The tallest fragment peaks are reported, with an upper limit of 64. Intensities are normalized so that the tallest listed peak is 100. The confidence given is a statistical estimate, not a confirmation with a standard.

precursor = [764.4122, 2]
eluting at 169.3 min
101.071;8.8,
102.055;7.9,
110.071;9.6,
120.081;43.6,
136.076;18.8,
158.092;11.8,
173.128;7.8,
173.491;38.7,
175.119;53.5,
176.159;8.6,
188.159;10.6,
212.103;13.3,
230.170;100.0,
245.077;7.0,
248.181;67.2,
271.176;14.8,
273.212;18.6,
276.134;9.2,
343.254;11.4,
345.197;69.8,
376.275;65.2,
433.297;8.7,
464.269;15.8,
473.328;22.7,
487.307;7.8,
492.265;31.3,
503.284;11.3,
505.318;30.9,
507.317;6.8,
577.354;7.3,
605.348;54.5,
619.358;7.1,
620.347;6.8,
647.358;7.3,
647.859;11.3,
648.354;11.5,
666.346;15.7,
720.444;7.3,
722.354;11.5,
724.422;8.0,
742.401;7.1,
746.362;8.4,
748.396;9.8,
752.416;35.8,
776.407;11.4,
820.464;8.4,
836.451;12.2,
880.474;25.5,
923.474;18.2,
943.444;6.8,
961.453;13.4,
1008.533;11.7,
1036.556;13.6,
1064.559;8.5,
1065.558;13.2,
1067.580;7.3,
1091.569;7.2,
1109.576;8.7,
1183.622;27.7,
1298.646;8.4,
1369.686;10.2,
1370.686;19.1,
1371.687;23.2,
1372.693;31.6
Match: (+229.16)-DFLFQQTMLR
Reliability: 99%
Also possible: n/a
Chemical formula: C67[13C]4H111N16[15N]O18S
Monoisotopic mass: 1526.8118 Da
Mass error: -1.3 ppm
Backbone bonds with an ion: 8 of 9
Species: Sus scrofa
Measured neutral mass: 1526.810 Da
Order not shown by the fragments: M8-L9
Annotated peaks:
101.071;8.8 "imm. Q",
102.055;7.9 "?",
110.071;9.6 "?",
120.081;43.6 "imm. F",
136.076;18.8 "?",
158.092;11.8 "y1-NH3",
173.128;7.8 "?",
173.491;38.7 "?",
175.119;53.5 "y1",
176.159;8.6 "?",
188.159;10.6 "?",
212.103;13.3 "?",
230.170;100.0 "cleaved tag",
245.077;7.0 "?",
248.181;67.2 "?",
271.176;14.8 "y2-NH3",
273.212;18.6 "?",
276.134;9.2 "?",
343.254;11.4 "?",
345.197;69.8 "b1",
376.275;65.2 "?",
433.297;8.7 "?",
464.269;15.8 "a2",
473.328;22.7 "?",
487.307;7.8 "?",
492.265;31.3 "b2",
503.284;11.3 "?",
505.318;30.9 "?",
507.317;6.8 "?",
577.354;7.3 "a3",
605.348;54.5 "b3",
619.358;7.1 "?",
620.347;6.8 "?",
647.358;7.3 "?",
647.859;11.3 "?",
648.354;11.5 "y5",
666.346;15.7 "?",
720.444;7.3 "?",
722.354;11.5 "?",
724.422;8.0 "a4",
742.401;7.1 "?",
746.362;8.4 "?",
748.396;9.8 "?",
752.416;35.8 "b4",
776.407;11.4 "y6",
820.464;8.4 "?",
836.451;12.2 "?",
880.474;25.5 "b5",
923.474;18.2 "y7",
943.444;6.8 "?",
961.453;13.4 "?",
1008.533;11.7 "b6",
1036.556;13.6 "y8",
1064.559;8.5 "?",
1065.558;13.2 "?",
1067.580;7.3 "?",
1091.569;7.2 "b7-H2O",
1109.576;8.7 "b7",
1183.622;27.7 "y9",
1298.646;8.4 "?",
1369.686;10.2 "?",
1370.686;19.1 "?",
1371.687;23.2 "?",
1372.693;31.6 "?"

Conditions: Species sampled: Sus scrofa domesticus. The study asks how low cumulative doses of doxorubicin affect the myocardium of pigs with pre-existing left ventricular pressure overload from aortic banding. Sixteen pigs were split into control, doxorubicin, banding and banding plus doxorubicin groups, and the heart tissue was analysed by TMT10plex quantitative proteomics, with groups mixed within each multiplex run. Recorded for this sample: strain: Large White; material: myocardial tissue. Digestion: trypsin. Acquisition: HCD on Orbitrap Fusion.